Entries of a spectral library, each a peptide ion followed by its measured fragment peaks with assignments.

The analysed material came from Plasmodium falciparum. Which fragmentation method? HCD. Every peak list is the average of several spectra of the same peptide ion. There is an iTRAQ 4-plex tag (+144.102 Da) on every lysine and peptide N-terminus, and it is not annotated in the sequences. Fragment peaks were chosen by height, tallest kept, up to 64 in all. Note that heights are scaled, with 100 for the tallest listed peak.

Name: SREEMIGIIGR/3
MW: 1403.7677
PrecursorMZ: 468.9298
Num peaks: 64
145.11 17 cleaved tag
158.09 9 y1-NH3
175.12 15 y1
187.11 6
194.63 6 b2++
244.18 5
245.15 16
246.19 5
259.15 12 b3++
280.18 4
288.20 4
291.22 45
301.20 5
309.67 20
323.67 25 b4++
345.22 20 y3
346.22 7 y3 iso1
362.25 4
375.19 5
389.19 10 b5++
397.24 5
401.26 8
402.25 32
404.30 17
419.27 4
423.20 18
431.73 9
440.30 8 y4-H2O
445.73 4 b6++
458.31 13 y4
459.27 4
461.32 8
471.31 6
474.24 17 b7++
482.79 5
496.79 15
497.32 13
500.26 6 b3-NH3
505.24 5
515.33 100 y5
517.29 4 b3
518.28 7
520.32 17
530.78 4 b8++
542.38 4
570.37 10
598.38 5
607.28 4
618.33 5 a4
619.36 4
628.42 25 y6
629.30 16 b4-NH3
630.84 17
646.33 20 b4
648.34 4
663.37 10
669.38 5
711.45 11
749.37 4 a5
759.47 4
777.37 17 b5
791.44 7
792.41 12
947.47 9 b7
Confidence: high

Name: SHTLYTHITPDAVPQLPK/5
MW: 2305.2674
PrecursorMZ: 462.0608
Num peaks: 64
101.07 3 imm(Q)
102.06 4
110.07 47 imm(H)
129.10 15
130.09 14
133.06 5
136.08 19 imm(Y)
145.11 24 cleaved tag
147.11 15
159.09 3
175.12 10
194.64 19 y2++
198.12 8 internal PQ-CO
213.09 17 internal PD
215.14 4 internal TL
226.12 32 internal PQ
228.18 7
230.20 4
246.19 4
258.20 6
260.20 3
284.13 17 internal PDA
289.21 4
291.22 91 y1
301.20 6
314.14 7 internal TPD
348.24 4
359.03 14
369.20 3 b2
370.26 4 y2-H2O
385.17 5 internal TPDA
386.27 5
388.27 100 y2
402.25 4
404.30 8
405.26 6
419.25 4
420.26 6
429.09 4
434.29 16
458.31 4
469.75 4
470.25 5 b3
471.25 4
478.76 15
483.75 11 b7-H2O++
492.76 29 b7++
501.36 5 y3
535.30 4
536.31 9
549.30 14 b8++
565.33 4 b4-H2O
577.81 5
583.34 6 b4
590.82 12 b9-H2O++
599.82 19 b9++
664.37 10
696.86 4 b11-H2O++
705.87 18 b11++
741.38 8 b12++
746.40 7 b5
829.44 14 b6-H2O
847.45 6 b6
984.51 5 b7
Confidence: high

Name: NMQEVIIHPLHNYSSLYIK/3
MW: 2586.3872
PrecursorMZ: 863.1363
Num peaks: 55
110.07 44 imm(H)
129.10 8
130.06 6
136.08 22 imm(Y)
145.11 24 cleaved tag
159.09 6
166.06 7
175.12 8
183.11 4 internal SL-H2O
183.15 4
187.11 14
197.13 4
201.12 7 internal SL
212.10 23
215.14 5
223.16 4 internal IH-CO
235.12 11 internal HP
240.10 4
241.08 4
251.15 9 internal IH
252.11 10 internal HN
259.15 14 b1
291.22 100 y1
330.19 13
348.20 8 internal IHP
357.18 5 internal QEV
390.19 7 b2
404.30 56 y2
518.25 31 b3
555.30 15 b8++
567.36 36 y3
603.82 8 b9++
619.30 8 a4
634.84 27 y9++
646.87 5
647.29 78 b4
660.37 8 b10++
680.45 11 y4
696.37 6
714.90 5
729.40 4
739.91 24 y11++
746.36 74 b5
767.48 15 y5
785.92 5 b12++
786.42 6 b12++ iso1
799.44 10 y12-H2O++
808.44 7 y12++
842.42 4 b6-NH3
854.52 17
855.51 7
859.45 65 b6
972.53 33 b7
1017.58 14 y7
1131.62 13 y8
Confidence: high